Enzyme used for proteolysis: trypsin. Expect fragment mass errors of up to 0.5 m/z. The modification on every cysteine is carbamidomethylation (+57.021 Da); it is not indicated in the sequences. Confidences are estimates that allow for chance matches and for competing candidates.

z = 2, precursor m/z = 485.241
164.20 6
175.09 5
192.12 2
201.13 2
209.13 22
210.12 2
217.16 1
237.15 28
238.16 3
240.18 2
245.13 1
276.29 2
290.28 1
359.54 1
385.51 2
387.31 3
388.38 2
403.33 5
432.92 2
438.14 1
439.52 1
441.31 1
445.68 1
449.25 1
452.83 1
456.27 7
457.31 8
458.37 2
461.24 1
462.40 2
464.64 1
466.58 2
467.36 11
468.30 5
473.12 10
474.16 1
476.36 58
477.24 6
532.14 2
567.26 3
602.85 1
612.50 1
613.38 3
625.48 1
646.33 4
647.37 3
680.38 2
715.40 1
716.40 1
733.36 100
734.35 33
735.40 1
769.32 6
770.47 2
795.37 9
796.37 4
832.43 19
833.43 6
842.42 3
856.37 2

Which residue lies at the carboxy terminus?
Arginine, i.e. R.

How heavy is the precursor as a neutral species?
By the relation M = (m/z − 1.00728) × 2, M is 968.467 Da.

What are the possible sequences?
HVSNELDR
Conf.: 0.99

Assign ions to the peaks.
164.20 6 unassigned
175.09 5 y1
192.12 2 unassigned
201.13 2 unassigned
209.13 22 a2
210.12 2 unassigned
217.16 1 unassigned
237.15 28 b2
238.16 3 unassigned
240.18 2 unassigned
245.13 1 unassigned
276.29 2 unassigned
290.28 1 unassigned
359.54 1 unassigned
385.51 2 unassigned
387.31 3 unassigned
388.38 2 unassigned
403.33 5 y3
432.92 2 unassigned
438.14 1 unassigned
439.52 1 unassigned
441.31 1 unassigned
445.68 1 unassigned
449.25 1 unassigned
452.83 1 unassigned
456.27 7 unassigned
457.31 8 unassigned
458.37 2 unassigned
461.24 1 unassigned
462.40 2 unassigned
464.64 1 unassigned
466.58 2 unassigned
467.36 11 unassigned
468.30 5 unassigned
473.12 10 unassigned
474.16 1 unassigned
476.36 58 precursor-H2O 2+
477.24 6 unassigned
532.14 2 unassigned
567.26 3 b5
602.85 1 unassigned
612.50 1 unassigned
613.38 3 unassigned
625.48 1 unassigned
646.33 4 y5
647.37 3 unassigned
680.38 2 unassigned
715.40 1 unassigned
716.40 1 unassigned
733.36 100 y6
734.35 33 y6 isotope
735.40 1 unassigned
769.32 6 unassigned
770.47 2 unassigned
795.37 9 b7
796.37 4 b7 isotope
832.43 19 y7
833.43 6 y7 isotope
842.42 3 unassigned
856.37 2 unassigned

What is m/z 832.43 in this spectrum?
You are looking at y7 at m/z 832.43, which corresponds to the last 7 residues (VSNELDR), charge 1+.